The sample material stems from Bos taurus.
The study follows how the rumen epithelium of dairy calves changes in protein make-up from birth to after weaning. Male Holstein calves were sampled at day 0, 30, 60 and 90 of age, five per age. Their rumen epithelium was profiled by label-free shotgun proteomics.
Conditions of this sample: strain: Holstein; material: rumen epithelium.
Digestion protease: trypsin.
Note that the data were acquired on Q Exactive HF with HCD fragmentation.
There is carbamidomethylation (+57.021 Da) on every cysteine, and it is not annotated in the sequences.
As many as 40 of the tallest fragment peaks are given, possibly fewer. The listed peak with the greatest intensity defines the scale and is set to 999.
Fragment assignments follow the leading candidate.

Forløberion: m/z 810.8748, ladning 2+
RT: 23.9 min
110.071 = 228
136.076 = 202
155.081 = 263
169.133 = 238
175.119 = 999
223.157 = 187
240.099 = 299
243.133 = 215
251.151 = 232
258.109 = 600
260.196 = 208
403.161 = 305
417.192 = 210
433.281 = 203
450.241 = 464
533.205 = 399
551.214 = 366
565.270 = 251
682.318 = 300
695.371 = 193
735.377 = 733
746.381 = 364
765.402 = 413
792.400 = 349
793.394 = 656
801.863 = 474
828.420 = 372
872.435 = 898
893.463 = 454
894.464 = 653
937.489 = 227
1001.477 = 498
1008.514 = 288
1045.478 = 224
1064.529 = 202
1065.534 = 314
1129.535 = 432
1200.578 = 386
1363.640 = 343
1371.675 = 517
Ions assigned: y1+ +R = 175.119, y3+ +FQ = 450.241, y4+ +D = 565.270, y6+ +GL = 735.377, y7+ +H = 872.435, y8+ +E = 1001.477, y9+ +Q = 1129.535, y10+ +A = 1200.578, y11+ +Y = 1363.640, y11++ = 682.318, b2+ +EQ = 258.109, b2-H2O+ = 240.099, b3-H2O+ = 403.161, precursor-H2O++ = 801.863, immonium H = 110.071, immonium Y = 136.076
Top candidate: EQYAQEHGLDFQR
Reliability: 99%
Also possible: none
PTMs: none | Chemical formula: C70H101N21O24 | Error: +1.4 ppm | Bond coverage: 9 of 12 | Neutral mass: 1619.735 Da